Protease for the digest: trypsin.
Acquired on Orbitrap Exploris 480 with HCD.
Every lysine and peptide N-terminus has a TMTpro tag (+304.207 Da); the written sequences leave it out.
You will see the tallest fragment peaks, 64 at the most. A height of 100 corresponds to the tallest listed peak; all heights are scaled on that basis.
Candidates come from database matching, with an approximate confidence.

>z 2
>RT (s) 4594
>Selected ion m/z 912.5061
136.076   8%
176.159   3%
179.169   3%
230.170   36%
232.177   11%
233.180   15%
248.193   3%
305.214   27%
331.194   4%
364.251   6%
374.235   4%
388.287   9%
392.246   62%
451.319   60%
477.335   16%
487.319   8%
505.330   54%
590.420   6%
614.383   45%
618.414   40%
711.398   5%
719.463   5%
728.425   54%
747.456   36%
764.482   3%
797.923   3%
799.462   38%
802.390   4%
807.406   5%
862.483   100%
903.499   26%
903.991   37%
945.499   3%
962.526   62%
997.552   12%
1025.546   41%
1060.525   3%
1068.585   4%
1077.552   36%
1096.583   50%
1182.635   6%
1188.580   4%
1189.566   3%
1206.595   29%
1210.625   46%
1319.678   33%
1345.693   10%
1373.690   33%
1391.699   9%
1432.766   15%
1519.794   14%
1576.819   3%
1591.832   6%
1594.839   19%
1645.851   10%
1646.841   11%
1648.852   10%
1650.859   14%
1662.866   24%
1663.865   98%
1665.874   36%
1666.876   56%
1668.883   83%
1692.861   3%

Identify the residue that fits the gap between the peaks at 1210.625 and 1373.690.
Between the peaks lies a gap of 163.065, matching tyrosine (Y), for which the residue mass is 163.063.

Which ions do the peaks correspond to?
imm Y	136.076
intact tag	305.214
a1+	364.251
b1+	392.246
y1+	451.319
a2+	477.335
b2-H2O+	487.319
b2+	505.330
a3+	590.420
y2+	614.383
b3+	618.414
y3-NH3+	711.398
a4+	719.463
y3+	728.425
b4+	747.456
y4+	799.462
b5+	862.483
p-H2O++	903.499
p-NH3++	903.991
y5-NH3+	945.499
y5+	962.526
a6+	997.552
b6+	1025.546
y6-NH3+	1060.525
a7+	1068.585
y6+	1077.552
b7+	1096.583
a8+	1182.635
y7-H2O+	1188.580
y7-NH3+	1189.566
y7+	1206.595
b8+	1210.625
y8+	1319.678
a9+	1345.693
b9+	1373.690
y9+	1432.766

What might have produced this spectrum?
SILEDYANYK
Estimated confidence: very high
Could also be: none in contention

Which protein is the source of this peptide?
Mortality factor 4-like protein 1 (MORF4L1, Q9UBU8), residues 231 to 240.

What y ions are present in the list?
y1, y2, y3, y4, y5, y6, y7, y8 and y9.

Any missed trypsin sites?
None.